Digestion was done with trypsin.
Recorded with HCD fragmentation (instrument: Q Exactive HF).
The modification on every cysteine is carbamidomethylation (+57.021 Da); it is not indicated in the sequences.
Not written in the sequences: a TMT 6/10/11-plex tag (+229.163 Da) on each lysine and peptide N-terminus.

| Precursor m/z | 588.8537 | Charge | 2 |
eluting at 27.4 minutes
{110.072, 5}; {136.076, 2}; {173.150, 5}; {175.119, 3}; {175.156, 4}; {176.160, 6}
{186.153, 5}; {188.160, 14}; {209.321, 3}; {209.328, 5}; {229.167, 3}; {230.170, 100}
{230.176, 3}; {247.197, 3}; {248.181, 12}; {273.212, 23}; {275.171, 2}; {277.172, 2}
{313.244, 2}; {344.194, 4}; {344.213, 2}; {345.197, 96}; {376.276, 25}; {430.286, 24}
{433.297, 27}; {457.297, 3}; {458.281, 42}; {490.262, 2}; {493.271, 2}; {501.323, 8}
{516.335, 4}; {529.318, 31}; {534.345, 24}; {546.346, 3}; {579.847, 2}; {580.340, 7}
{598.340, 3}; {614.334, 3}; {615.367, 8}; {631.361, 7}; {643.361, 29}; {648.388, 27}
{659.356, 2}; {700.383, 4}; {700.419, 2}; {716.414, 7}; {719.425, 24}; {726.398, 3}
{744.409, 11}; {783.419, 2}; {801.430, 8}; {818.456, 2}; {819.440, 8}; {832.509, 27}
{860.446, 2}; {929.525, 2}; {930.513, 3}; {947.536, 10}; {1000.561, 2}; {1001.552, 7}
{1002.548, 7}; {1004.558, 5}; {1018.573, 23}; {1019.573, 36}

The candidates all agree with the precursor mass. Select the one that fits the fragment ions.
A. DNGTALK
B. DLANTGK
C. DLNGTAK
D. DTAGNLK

Answer: B
Matched b and y ion counts: 4 for A, 12 for B, 6 for C and 4 for D.

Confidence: 99%
Marked peaks: 376.276 y1+, 433.297 y2+, 534.345 y3+, 648.388 y4+, 719.425 y5+, 832.509 y6+, 345.197 b1+, 458.281 b2+, 529.318 b3+, 643.361 b4+, 744.409 b5+, 801.430 b6+, 516.335 y3-H2O+, 631.361 y4-NH3+, 726.398 b5-H2O+, 783.419 b6-H2O+, 430.286 a2+, 501.323 a3+, 615.367 a4+, 716.414 a5+, 579.847 parent-H2O++, 580.340 parent-NH3++, 230.170 cleaved tag